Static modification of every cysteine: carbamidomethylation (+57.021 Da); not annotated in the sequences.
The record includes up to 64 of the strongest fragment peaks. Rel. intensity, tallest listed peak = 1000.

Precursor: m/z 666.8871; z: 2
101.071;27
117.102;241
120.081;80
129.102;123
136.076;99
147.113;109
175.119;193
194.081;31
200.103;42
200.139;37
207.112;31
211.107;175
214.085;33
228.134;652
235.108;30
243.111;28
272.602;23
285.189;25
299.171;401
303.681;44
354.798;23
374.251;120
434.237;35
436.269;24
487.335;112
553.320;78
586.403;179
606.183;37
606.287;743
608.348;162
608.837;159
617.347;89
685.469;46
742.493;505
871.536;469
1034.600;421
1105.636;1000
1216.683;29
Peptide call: VQAYEGVVIAKR
Probability correct: 99%
Elemental formula: C60H101N17O17
Monoisotopic mass: 1331.7561 Da
Bond coverage: 10 of 11
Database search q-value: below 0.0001
From protein: Large ribosomal subunit protein bL19 (rplS, A0A104HHL0)
Residues: 44-55
Order not fixed by the main ion series: A10-K11
Fragment ions: 101.071 = immonium Q, 136.076 = immonium Y, 175.119 = y1, 200.103 = int. QA, 200.139 = a2, 207.112 = int. AY-CO, 211.107 = b2-NH3, 228.134 = b2, 235.108 = int. AY, 299.171 = b3, 374.251 = y3, 436.269 = y8^2, 487.335 = y4, 553.320 = y10^2, 586.403 = y5, 608.348 = y11-H2O^2, 608.837 = y11-NH3^2, 617.347 = y11^2, 685.469 = y6, 742.493 = y7, 871.536 = y8, 1034.600 = y9, 1105.636 = y10

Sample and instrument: The sample comes from Burkholderia sp. H5.7(2011). The sample: strain: SRS-46; genome: SAMN08567954; material: cells; treatment: uranyl nitrate; dose: 1000 µM uranium; time: 1 day; medium: 4 M medium with 0.04% yeast extract. The protein sample was treated with trypsin for digestion. The experiment used Q Exactive as its mass spectrometer.